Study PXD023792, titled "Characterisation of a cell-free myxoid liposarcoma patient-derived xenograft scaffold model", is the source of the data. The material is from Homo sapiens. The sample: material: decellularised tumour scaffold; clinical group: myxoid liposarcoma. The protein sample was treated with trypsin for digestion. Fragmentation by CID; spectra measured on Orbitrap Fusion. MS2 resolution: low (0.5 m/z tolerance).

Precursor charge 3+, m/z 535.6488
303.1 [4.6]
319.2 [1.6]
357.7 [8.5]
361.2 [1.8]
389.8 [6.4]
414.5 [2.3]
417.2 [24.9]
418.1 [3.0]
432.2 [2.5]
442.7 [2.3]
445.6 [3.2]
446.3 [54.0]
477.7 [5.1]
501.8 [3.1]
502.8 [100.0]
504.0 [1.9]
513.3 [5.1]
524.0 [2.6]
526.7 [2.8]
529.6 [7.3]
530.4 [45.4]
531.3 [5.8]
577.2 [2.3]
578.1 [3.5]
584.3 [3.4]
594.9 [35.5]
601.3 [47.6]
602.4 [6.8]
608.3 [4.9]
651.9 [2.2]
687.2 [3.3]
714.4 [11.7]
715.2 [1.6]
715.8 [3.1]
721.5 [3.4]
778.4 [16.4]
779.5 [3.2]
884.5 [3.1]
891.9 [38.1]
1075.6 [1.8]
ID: [TMT6plex]-TNYLGLLAINQR (confidence 0.99)
Modified residues: a TMT 6/10/11-plex tag on the N-terminus | Error: -0.2 ppm | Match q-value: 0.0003 | Residues the ladder does not order: T1-Y3, Q11-R12
What each peak is: [(303.1, "y2 +QR"), (417.2, "y3 +N"), (530.4, "y4 +I"), (601.3, "y5 +A"), (714.4, "y6 +L"), (357.7, "y6(2+)"), (414.5, "y7(2+) +L"), (884.5, "y8 +G"), (442.7, "y8(2+)"), (608.3, "b3 +[TMT6plex]-TNY"), (721.5, "b4 +L"), (778.4, "b5 +G"), (446.3, "b6(2+) +L"), (502.8, "b7(2+) +L"), (1075.6, "b8 +A"), (594.9, "b9(2+) +I"), (651.9, "b10(2+) +N"), (513.3, "y4-NH3"), (584.3, "y5-NH3"), (418.1, "y3 iso1"), (531.3, "y4 iso1"), (602.4, "y5 iso1"), (779.5, "b5 iso1")]